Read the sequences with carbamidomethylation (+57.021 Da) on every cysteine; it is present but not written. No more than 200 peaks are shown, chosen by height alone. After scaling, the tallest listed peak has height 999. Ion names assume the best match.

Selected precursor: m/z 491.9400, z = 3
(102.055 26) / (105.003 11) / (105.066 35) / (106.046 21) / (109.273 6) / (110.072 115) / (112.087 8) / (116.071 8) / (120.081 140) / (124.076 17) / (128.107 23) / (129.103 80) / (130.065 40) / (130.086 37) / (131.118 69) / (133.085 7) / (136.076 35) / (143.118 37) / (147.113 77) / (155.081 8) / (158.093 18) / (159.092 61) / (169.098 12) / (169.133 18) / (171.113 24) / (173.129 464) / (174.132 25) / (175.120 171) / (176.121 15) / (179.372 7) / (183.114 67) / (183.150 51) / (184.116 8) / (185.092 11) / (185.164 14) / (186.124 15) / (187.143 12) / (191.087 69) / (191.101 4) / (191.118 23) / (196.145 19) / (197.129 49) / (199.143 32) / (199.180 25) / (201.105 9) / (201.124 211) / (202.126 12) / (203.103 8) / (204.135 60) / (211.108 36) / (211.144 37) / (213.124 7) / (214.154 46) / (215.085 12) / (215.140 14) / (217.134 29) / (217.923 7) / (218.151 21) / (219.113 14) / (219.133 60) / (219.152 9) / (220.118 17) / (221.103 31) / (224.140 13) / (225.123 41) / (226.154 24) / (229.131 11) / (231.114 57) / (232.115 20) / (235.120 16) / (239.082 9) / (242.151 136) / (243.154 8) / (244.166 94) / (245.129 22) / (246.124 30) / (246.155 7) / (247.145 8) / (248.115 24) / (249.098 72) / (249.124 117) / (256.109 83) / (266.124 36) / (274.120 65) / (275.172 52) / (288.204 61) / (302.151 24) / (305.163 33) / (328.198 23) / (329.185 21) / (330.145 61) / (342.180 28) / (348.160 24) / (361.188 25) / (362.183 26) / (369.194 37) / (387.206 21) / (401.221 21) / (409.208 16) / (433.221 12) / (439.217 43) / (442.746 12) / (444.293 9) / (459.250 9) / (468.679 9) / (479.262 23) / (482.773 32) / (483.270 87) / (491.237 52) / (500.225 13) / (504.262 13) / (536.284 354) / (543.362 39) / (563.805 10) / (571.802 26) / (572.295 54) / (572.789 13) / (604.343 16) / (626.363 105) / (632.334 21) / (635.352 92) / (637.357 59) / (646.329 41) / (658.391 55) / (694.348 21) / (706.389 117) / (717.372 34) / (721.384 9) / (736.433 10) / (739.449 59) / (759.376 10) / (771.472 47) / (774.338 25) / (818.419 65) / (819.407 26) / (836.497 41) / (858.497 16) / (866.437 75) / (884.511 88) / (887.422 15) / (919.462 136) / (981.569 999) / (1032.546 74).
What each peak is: 147.113 = y1 +K | 218.151 = y2 +A | 483.270 = y4 +HQ | 646.329 = y5 +Y | 717.372 = y6 +A | 818.419 = y7 +T | 919.462 = y8 +T | 1032.546 = y9 +L | 637.357 = y11 2+ +LQ | 201.124 = b2 +SL | 129.103 = y1-H2O | 130.086 = y1-NH3 | 328.198 = y3-H2O | 329.185 = y3-NH3 | 571.802 = y10-H2O 2+ | 572.295 = y10-NH3 2+ | 183.114 = b2-H2O | 173.129 = a2 | 500.225 = AYHQ internal | 110.072 = imm. H | 136.076 = imm. Y | 174.132 = a2 iso1 | 184.116 = b2-H2O iso1 | 202.126 = b2 iso1
Proposed sequence: SLLQLTTAYHQAK
Confidence: 99%
Could also be: none found
Mods: none
Monoisotopic mass: 1472.7987 Da
Precursor mass error: -0.4 ppm
Intensity explained: 25%
Backbone bonds with an ion: 9 of 12
Neutral mass: 1472.798 Da

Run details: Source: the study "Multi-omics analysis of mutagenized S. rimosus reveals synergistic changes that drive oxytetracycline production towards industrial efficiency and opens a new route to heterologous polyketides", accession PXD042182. This one is from Streptomyces rimosus subsp. rimosus. enzyme=trypsin. Analysis was carried out on Q Exactive HF. Note that fragments of known charge are reported as if singly charged.